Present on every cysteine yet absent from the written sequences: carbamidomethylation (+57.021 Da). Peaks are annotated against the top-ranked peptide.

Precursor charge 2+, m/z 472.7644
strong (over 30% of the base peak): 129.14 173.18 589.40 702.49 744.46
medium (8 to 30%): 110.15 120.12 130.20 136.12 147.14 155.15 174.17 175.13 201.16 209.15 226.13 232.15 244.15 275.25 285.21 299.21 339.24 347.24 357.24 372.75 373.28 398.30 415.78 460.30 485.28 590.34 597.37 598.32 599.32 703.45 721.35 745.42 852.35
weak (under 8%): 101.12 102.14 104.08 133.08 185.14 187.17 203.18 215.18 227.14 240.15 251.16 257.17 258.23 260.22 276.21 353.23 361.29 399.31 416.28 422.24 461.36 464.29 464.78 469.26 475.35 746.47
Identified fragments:
147.14 → y1+
276.21 → y2+
347.24 → y3+
460.30 → y4+
597.37 → y5+
299.21 → y5++
744.46 → y6+
372.75 → y6++
422.24 → y7++
201.16 → b2+
485.28 → b4+
129.14 → y1-H2O+
258.23 → y2-H2O+
173.18 → a2+
110.15 → imm(H)
120.12 → imm(F)
461.36 → y4+ isotope
745.42 → y6+ isotope
Plausible peptides: {"TVFHIAEK": "confident"}
Modified residues: none | Chemical formula: C44H69N11O12 | Calculated mass: 943.5127 Da | Precursor mass error: +1.6 ppm | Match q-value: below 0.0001 | Source protein: AAA family ATPase, CDC48 subfamily (Nmar_0101, A9A140) | Position in protein: 157-164 | Neutral mass: 943.514 Da

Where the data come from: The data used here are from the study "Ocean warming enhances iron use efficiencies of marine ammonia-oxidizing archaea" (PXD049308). Sample species: Nitrosopumilus maritimus SCM1. The study asks how growth temperature and iron availability interact to shape iron requirements and iron use efficiency in the marine ammonia-oxidizing archaeon Nitrosopumilus maritimus SCM1. Cultures were grown at 23, 27 and 32 °C under low-iron (250 nM) and high-iron (1.25 µM) conditions, and whole-cell proteomes were compared. The sample: strain: SCM1; material: whole cells; medium: trace metal clean medium with 1 mM ammonia. Protein cleavage by trypsin. Instrument = Orbitrap Fusion. Fragment tolerance: 0.5 m/z.